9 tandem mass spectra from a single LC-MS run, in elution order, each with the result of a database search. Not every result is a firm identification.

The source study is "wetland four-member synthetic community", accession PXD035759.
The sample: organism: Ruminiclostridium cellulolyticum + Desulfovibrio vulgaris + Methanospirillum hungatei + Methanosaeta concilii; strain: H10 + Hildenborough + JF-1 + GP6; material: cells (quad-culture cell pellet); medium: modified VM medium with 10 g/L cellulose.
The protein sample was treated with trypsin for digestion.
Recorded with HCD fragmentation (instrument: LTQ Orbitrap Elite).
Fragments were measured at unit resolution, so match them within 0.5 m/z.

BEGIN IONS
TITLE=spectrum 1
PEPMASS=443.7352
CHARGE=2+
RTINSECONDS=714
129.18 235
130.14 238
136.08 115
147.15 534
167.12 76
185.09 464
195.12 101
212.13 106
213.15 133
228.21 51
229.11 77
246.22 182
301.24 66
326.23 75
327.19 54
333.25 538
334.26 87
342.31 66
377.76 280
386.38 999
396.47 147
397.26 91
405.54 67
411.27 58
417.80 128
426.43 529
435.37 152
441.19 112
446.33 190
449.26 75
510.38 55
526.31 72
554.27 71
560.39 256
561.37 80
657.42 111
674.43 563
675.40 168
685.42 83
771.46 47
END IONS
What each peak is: 129.18 [y(1)-H2O]; 130.14 [y(1)-NH3]; 147.15 [y(1)]; 185.09 [a(2)]; 195.12 [b(2)-H2O]; 213.15 [b(2)]; 228.21 [y(2)-H2O]; 229.11 [y(2)-NH3]; 246.22 [y(2)]; 327.19 [b(3)]; 333.25 [y(3)]; 386.38 [y(7)++]; 441.19 [b(4)]; 446.33 [y(4)]; 526.31 [a(5)]; 554.27 [b(5)]; 560.39 [y(5)]; 561.37 [y(5) iso1]; 657.42 [y(6)-NH3]; 674.43 [y(6)]; 675.40 [y(6) iso1]; 771.46 [y(7)]
Sequence: DPNNISVK - 0.99
Modifications: none
Precursor mass error: +0.3 ppm
Source protein: Uncharacterized protein (Ccel_0254, B8I561)
Precursor neutral mass: 885.456 Da
Residues whose order the peaks leave open: none

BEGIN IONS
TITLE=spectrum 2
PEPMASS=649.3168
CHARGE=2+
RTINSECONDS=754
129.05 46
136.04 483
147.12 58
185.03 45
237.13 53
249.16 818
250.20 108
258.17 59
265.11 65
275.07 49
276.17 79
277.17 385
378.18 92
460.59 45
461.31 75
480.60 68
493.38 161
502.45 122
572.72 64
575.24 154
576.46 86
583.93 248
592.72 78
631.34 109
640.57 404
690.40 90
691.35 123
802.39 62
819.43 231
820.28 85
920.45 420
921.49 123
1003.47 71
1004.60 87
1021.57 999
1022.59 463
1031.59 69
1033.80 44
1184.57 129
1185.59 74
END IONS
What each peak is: 129.05 [y(1)-H2O]; 136.04 [immonium Y]; 147.12 [y(1)]; 249.16 [a(2)]; 258.17 [y(2)-H2O]; 276.17 [y(2)]; 277.17 [b(2)]; 378.18 [b(3)]; 461.31 [b(4)-H2O]; 502.45 [y(9)-H2O++]; 583.93 [y(10)-H2O++]; 592.72 [y(10)++]; 640.57 [parent-H2O++]; 691.35 [y(6)]; 802.39 [y(7)-NH3]; 819.43 [y(7)]; 820.28 [y(7) iso1]; 920.45 [y(8)]; 921.49 [y(8) iso1]; 1003.47 [y(9)-H2O]; 1004.60 [b(9)-H2O or y(9)-NH3]; 1021.57 [y(9)]; 1184.57 [y(10)]; 1185.59 [y(10) iso1]
Sequence: IYTTQDSNVQ[Deamidated]K - 0.60; else IYTTQDSN[Deamidated]VQK - 0.15; else IYTTQ[Deamidated]DSNVQK - 0.15
Localization is not certain.
Source protein: Penicillin-binding protein 1A (Ccel_2876, B8I870)
Precursor neutral mass: 1296.619 Da

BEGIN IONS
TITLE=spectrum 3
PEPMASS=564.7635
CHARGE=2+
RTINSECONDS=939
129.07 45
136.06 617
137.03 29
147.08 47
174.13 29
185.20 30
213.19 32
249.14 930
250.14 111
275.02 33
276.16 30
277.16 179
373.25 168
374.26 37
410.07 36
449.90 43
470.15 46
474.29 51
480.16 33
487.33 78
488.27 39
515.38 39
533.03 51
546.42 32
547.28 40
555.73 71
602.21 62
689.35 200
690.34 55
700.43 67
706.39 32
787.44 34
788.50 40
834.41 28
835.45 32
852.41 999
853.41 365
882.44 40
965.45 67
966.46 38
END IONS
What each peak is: 129.07 [y(1)-H2O]; 147.08 [y(1)]; 249.14 [a(2)]; 276.16 [y(2)]; 277.16 [b(2)]; 373.25 [y(3)]; 374.26 [y(3) iso1]; 487.33 [y(4)]; 602.21 [y(5)]; 689.35 [y(6)]; 690.34 [y(6) iso1]; 834.41 [y(7)-H2O]; 852.41 [y(7)]
Sequence: YIYSN[Deamidated]NPEK - 0.80; else YIYSNN[Deamidated]PEK - 0.15
Localization is not certain.
Source protein: Uncharacterized protein (Ccel_2789, B8I7L6)
Precursor neutral mass: 1127.512 Da

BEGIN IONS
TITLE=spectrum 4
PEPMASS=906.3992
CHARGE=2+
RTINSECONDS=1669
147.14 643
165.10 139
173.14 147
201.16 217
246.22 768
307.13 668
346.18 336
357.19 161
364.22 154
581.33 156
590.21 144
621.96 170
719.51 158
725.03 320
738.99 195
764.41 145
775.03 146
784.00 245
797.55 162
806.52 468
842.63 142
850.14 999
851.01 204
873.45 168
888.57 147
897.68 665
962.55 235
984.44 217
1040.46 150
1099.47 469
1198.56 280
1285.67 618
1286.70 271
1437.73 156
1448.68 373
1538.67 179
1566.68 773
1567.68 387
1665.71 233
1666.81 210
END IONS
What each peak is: 147.14 [y(1)]; 173.14 [a(2)]; 201.16 [b(2)]; 246.22 [y(2)]; 346.18 [b(3)-H2O]; 357.19 [y(3)-H2O]; 364.22 [b(3)]; 725.03 [y(13)++]; 797.55 [y(14)-H2O++]; 806.52 [y(14)++]; 850.14 [y(15)++]; 873.45 [y(8)-H2O]; 897.68 [parent-H2O++]; 962.55 [y(9)]; 1099.47 [y(10)]; 1198.56 [y(11)]; 1285.67 [y(12)]; 1286.70 [y(12) iso1]; 1437.73 [b(13)]; 1448.68 [y(13)]; 1538.67 [a(14)]; 1566.68 [b(14)]; 1567.68 [b(14) iso1]; 1665.71 [b(15)]; 1666.81 [b(15) iso1]
Sequence: ISYYSVDASGNEEEVK + a sodium ion in place of a proton (+21.982 Da) (site open) - 0.90
Source protein: Fibronectin type III domain protein (Ccel_0648, B8I7A5)
Precursor neutral mass: 1810.784 Da

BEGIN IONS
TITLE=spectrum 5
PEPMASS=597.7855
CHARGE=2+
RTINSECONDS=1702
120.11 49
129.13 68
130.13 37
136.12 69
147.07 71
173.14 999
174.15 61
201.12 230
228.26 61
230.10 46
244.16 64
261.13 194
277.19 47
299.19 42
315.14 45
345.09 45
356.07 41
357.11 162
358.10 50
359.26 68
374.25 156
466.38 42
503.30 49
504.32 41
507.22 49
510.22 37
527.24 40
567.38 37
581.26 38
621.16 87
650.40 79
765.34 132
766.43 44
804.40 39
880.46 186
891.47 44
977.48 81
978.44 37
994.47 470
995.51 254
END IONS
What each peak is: 120.11 [immonium F]; 129.13 [y(1)-H2O]; 147.07 [y(1)]; 173.14 [a(2)]; 201.12 [b(2)]; 244.16 [y(2)-NH3]; 261.13 [y(2)]; 315.14 [b(3)]; 357.11 [y(3)-NH3]; 358.10 [y(3)-NH3 iso1]; 374.25 [y(3)]; 503.30 [y(4)]; 527.24 [b(5)-H2O]; 650.40 [y(5)]; 765.34 [y(6)]; 766.43 [y(6) iso1]; 804.40 [b(7)-NH3]; 880.46 [y(7)]; 977.48 [y(8)-NH3]; 978.44 [y(8)-NH3 iso1]; 994.47 [y(8)]; 995.51 [y(8) iso1]
Sequence: SLNDN[Deamidated]FEINK - 0.99
Modifications: deamidation on N5
Precursor mass error: +0.0 ppm
Source protein: NUDIX hydrolase (Ccel_0179, B8I4L3)
Precursor neutral mass: 1193.556 Da
Residues whose order the peaks leave open: S1-L2

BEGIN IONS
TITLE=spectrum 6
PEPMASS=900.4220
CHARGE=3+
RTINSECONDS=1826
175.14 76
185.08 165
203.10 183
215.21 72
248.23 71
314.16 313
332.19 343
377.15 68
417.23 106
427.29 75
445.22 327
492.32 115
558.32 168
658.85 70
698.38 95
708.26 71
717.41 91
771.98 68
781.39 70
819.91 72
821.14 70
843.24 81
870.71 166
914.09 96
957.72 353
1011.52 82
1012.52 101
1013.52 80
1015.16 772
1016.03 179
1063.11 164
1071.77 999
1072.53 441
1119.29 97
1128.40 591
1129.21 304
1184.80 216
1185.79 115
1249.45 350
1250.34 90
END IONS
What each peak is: 175.14 [a(2)]; 185.08 [b(2)-H2O]; 203.10 [b(2)]; 248.23 [y(2)]; 314.16 [b(3)-H2O]; 332.19 [b(3)]; 377.15 [y(3)]; 417.23 [a(4)]; 427.29 [b(4)-H2O]; 445.22 [b(4)]; 492.32 [y(4)]; 558.32 [b(5)]; 717.41 [y(6)]; 819.91 [y(15)++]; 870.71 [y(16)++]; 914.09 [y(17)++]; 957.72 [y(18)++]; 1015.16 [y(19)++]; 1071.77 [y(20)++]; 1128.40 [y(21)++]; 1184.80 [y(22)++]; 1249.45 [y(23)++]
Sequence: TTEIIIDSSTEDSSGANNFPKN[Deamidated]ETK - 0.85
Modifications: deamidation on N22
Precursor mass error: -0.6 ppm
Source protein: Translation initiation factor IF-2 (infB, B8I6E7)
Precursor neutral mass: 2698.244 Da
Residues whose order the peaks leave open: E11-F19, P20-K21, T24-K25

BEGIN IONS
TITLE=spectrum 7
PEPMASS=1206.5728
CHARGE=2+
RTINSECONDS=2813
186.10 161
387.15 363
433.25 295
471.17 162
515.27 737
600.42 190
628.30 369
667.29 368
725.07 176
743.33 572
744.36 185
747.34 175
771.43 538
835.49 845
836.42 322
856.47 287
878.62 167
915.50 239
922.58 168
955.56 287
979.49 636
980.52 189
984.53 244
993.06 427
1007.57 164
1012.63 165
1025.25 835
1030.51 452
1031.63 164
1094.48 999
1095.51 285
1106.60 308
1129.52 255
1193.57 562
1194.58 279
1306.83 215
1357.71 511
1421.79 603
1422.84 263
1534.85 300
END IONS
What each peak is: 433.25 [y(4)]; 667.29 [y(6)]; 835.49 [y(8)]; 836.42 [y(8) iso1]; 878.62 [b(7)]; 922.58 [y(9)]; 979.49 [y(10)]; 980.52 [y(10) iso1]; 1025.25 [y(19)++]; 1094.48 [y(11)]; 1095.51 [y(11) iso1]; 1106.60 [b(9) or y(20)++]; 1193.57 [y(12)]; 1194.58 [y(12) iso1]; 1306.83 [y(13)]; 1421.79 [y(14)]; 1422.84 [y(14) iso1]; 1534.85 [y(15)]
Sequence: ISYPAW[Dioxidation]QIDLVDGSPASM[Oxidation]ANTK - 0.85
Modifications: dioxidation on W6 and oxidation on M18
Precursor mass error: -0.2 ppm
Source protein: Extracellular solute-binding protein family 1 (Ccel_0150, B8I4I4)
Precursor neutral mass: 2411.131 Da
Residues whose order the peaks leave open: I1-Y3, P4-Q7, P15-A16, S17-M18, A19-K22

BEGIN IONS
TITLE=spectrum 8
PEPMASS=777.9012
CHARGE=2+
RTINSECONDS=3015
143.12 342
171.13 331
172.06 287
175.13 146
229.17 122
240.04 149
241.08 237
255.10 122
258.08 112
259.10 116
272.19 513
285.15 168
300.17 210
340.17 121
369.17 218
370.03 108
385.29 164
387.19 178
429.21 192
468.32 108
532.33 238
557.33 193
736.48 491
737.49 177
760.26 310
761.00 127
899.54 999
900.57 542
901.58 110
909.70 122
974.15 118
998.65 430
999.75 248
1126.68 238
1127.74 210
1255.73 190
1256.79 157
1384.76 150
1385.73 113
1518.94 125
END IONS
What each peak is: 143.12 [a(2)]; 171.13 [b(2)]; 175.13 [y(1)]; 255.10 [y(2)-NH3]; 272.19 [y(2) or a(3)]; 300.17 [b(3)]; 385.29 [y(3)]; 429.21 [b(4)]; 532.33 [y(4)]; 557.33 [b(5)]; 736.48 [y(6)]; 737.49 [y(6) iso1]; 899.54 [y(7)]; 900.57 [y(7) iso1]; 998.65 [y(8)]; 999.75 [y(8) iso1]; 1126.68 [y(9)]; 1127.74 [y(9) iso1]; 1255.73 [y(10)]; 1256.79 [y(10) iso1]; 1384.76 [y(11)]; 1385.73 [y(11) iso1]
Sequence: AVQ[Deamidated]EQVYGFFIPR - 0.98
Modifications: deamidation on Q3
Precursor mass error: +0.0 ppm
Source protein: Alcohol dehydrogenase, iron-containing (DVU_2405, Q729E6)
Precursor neutral mass: 1553.788 Da
Residues whose order the peaks leave open: A1-V2, G8-F9, I11-P12

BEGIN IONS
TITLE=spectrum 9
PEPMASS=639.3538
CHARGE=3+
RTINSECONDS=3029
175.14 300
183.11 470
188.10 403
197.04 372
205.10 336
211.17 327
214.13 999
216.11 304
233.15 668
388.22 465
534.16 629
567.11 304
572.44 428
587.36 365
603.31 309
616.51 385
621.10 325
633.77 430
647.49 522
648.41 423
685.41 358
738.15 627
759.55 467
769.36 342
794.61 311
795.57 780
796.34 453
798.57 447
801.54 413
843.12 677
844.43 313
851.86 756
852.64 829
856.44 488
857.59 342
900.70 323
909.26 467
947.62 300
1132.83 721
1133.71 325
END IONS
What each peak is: 214.13 [b(2)]; 388.22 [y(3)]; 567.11 [y(10)++]; 572.44 [y(5)]; 616.51 [y(11)++ or b(11)++]; 685.41 [y(6) or b(6)]; 738.15 [y(13)++]; 795.57 [y(14)++]; 851.86 [y(15)++]; 909.26 [y(16)++]; 947.62 [y(8)]; 1132.83 [y(10)]; 1133.71 [y(10) iso1]
Sequence: VNLDNEVNAFDLAILKK - 0.99
Modifications: none
Precursor mass error: -1.0 ppm
Source protein: Endoglucanase A (celCCA, P17901)
Precursor neutral mass: 1915.040 Da
Residues whose order the peaks leave open: N5-V7, N8-A9, F10-L12, A13-I14, L15-K17